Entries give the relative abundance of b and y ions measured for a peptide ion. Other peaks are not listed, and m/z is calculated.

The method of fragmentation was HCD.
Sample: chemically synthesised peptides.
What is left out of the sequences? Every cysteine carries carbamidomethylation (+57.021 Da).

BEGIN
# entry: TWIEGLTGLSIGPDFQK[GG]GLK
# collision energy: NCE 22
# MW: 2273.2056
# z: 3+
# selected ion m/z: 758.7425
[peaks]
1. m/z=147.113, height=1.0, id=y1+
2. m/z=288.134, height=61.0, id=b2+
3. m/z=401.218, height=13.0, id=b3+
4. m/z=523.785, height=6.0, id=y8++
5. m/z=530.261, height=9.0, id=b4+
6. m/z=552.296, height=8.0, id=y9++
7. m/z=559.356, height=2.0, id=y4+
8. m/z=608.838, height=3.0, id=y10++
9. m/z=652.354, height=4.0, id=y11++
10. m/z=700.366, height=4.0, id=b6+
11. m/z=737.407, height=7.0, id=y13++
12. m/z=787.930, height=13.0, id=y14++
13. m/z=801.414, height=3.0, id=b7+
14. m/z=834.483, height=2.0, id=y6+
15. m/z=844.473, height=5.0, id=y15++
16. m/z=858.436, height=2.0, id=b8+
17. m/z=872.983, height=29.0, id=y16++
18. m/z=937.505, height=49.0, id=y17++
19. m/z=971.520, height=3.0, id=b9+
20. m/z=994.047, height=100.0, id=y18++
21. m/z=1008.015, height=3.0, id=b18++
22. m/z=1046.563, height=8.0, id=y8+
23. m/z=1058.552, height=3.0, id=b10+
24. m/z=1103.584, height=11.0, id=y9+
25. m/z=1303.700, height=2.0, id=y11+
END

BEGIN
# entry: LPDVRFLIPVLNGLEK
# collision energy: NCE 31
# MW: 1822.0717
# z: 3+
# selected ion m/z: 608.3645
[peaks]
1. m/z=147.113, height=4.0, id=y1+
2. m/z=211.144, height=4.0, id=b2+
3. m/z=276.155, height=4.0, id=y2+
4. m/z=364.708, height=23.0, id=b6++
5. m/z=389.239, height=1.0, id=y3+
6. m/z=421.250, height=28.0, id=b7++
7. m/z=435.258, height=68.0, id=y8++
8. m/z=446.261, height=5.0, id=y4+
9. m/z=477.792, height=5.0, id=b8++
10. m/z=491.800, height=1.0, id=y9++
11. m/z=526.319, height=2.0, id=b9++
12. m/z=560.304, height=12.0, id=y5+
13. m/z=581.341, height=2.0, id=b5+
14. m/z=673.388, height=40.0, id=y6+
15. m/z=728.409, height=26.0, id=b6+
16. m/z=749.461, height=21.0, id=y13++
17. m/z=772.456, height=17.0, id=y7+
18. m/z=806.975, height=16.0, id=y14++
19. m/z=841.493, height=63.0, id=b7+
20. m/z=855.501, height=37.0, id=y15++
21. m/z=869.509, height=100.0, id=y8+
22. m/z=954.577, height=39.0, id=b8+
23. m/z=982.593, height=3.0, id=y9+
24. m/z=1150.698, height=2.0, id=b10+
END

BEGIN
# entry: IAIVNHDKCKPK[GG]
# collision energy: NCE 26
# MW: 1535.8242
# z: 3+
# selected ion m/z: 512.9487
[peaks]
1. m/z=185.128, height=17.0, id=b2+
2. m/z=298.213, height=2.0, id=b3+
3. m/z=358.208, height=5.0, id=y2+
4. m/z=513.761, height=2.0, id=y7++
5. m/z=570.783, height=8.0, id=y8++
6. m/z=620.317, height=28.0, id=y9++
7. m/z=646.334, height=1.0, id=y4+
8. m/z=676.859, height=100.0, id=y10++
9. m/z=712.377, height=82.0, id=y11++
10. m/z=774.429, height=1.0, id=y5+
11. m/z=889.456, height=1.0, id=y6+
END

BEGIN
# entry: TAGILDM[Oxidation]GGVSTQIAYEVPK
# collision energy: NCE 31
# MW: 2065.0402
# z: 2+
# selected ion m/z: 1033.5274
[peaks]
1. m/z=147.113, height=9.0, id=y1+
2. m/z=173.092, height=15.0, id=b2+
3. m/z=230.114, height=64.0, id=b3+
4. m/z=244.166, height=100.0, id=y2+
5. m/z=343.198, height=34.0, id=b4+
6. m/z=343.234, height=17.0, id=y3+
7. m/z=456.282, height=6.0, id=b5+
8. m/z=472.277, height=15.0, id=y4+
9. m/z=571.309, height=5.0, id=b6+
10. m/z=635.340, height=23.0, id=y5+
11. m/z=706.377, height=27.0, id=y6+
12. m/z=718.344, height=3.0, id=b7+
13. m/z=775.365, height=4.0, id=b8+
14. m/z=819.461, height=11.0, id=y7+
15. m/z=832.387, height=4.0, id=b9+
16. m/z=931.455, height=8.0, id=b10+
17. m/z=947.520, height=9.0, id=y8+
18. m/z=1018.487, height=5.0, id=b11+
19. m/z=1048.567, height=13.0, id=y9+
20. m/z=1135.599, height=43.0, id=y10+
21. m/z=1234.668, height=11.0, id=y11+
22. m/z=1247.594, height=4.0, id=b13+
23. m/z=1291.689, height=14.0, id=y12+
24. m/z=1348.711, height=36.0, id=y13+
25. m/z=1360.678, height=2.0, id=b14+
26. m/z=1495.746, height=11.0, id=y14+
27. m/z=1610.773, height=20.0, id=y15+
28. m/z=1723.857, height=12.0, id=y16+
END

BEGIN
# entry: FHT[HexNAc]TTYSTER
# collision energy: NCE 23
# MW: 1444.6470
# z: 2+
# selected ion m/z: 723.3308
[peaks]
1. m/z=285.135, height=100.0, id=b2+
2. m/z=492.241, height=4.0, id=y4+
3. m/z=589.262, height=3.0, id=b3+
4. m/z=655.305, height=7.0, id=y5+
5. m/z=756.352, height=5.0, id=y6+
6. m/z=857.400, height=33.0, id=y7+
7. m/z=1161.527, height=24.0, id=y8+
END